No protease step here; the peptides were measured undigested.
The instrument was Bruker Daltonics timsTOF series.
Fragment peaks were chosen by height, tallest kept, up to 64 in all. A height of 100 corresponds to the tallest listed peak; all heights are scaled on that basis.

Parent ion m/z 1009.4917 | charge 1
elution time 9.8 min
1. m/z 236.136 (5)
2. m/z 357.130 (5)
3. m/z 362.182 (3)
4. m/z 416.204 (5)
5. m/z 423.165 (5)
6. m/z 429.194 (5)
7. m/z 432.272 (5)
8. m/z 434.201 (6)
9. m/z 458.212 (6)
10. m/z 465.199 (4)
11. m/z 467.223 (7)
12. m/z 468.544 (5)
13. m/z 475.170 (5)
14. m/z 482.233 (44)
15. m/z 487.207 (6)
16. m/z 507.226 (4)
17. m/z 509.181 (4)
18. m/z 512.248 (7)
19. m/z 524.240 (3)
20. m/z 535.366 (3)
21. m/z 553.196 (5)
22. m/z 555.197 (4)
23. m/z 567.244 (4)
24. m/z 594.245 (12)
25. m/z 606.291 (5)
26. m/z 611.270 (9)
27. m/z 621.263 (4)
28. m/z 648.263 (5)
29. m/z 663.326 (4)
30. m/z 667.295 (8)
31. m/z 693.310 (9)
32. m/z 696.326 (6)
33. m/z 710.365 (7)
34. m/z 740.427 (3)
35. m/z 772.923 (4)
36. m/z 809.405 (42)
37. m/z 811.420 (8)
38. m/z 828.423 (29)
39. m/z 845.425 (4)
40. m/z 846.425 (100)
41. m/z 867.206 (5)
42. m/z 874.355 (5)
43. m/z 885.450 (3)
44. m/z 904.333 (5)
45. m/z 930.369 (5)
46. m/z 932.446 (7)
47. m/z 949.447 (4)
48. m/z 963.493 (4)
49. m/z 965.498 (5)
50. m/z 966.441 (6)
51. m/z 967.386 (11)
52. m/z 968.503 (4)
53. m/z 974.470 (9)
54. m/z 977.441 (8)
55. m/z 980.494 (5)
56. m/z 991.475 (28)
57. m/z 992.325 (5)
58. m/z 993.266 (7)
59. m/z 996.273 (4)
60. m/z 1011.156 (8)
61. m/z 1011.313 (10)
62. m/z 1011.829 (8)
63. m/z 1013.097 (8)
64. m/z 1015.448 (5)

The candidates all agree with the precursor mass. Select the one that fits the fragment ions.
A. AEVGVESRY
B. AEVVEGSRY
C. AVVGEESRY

Option B. Matched ions (b and y): 3 for A, 5 for B and 1 for C.

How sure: 99%
Peak labels: 482.233 = y4, 611.270 = y5 +E, 710.365 = y6 +V, 809.405 = y7 +V, 828.423 = b8, 465.199 = y4-NH3, 594.245 = y5-NH3, 693.310 = y6-NH3, 811.420 = b8-NH3, 991.475 = prec-H2O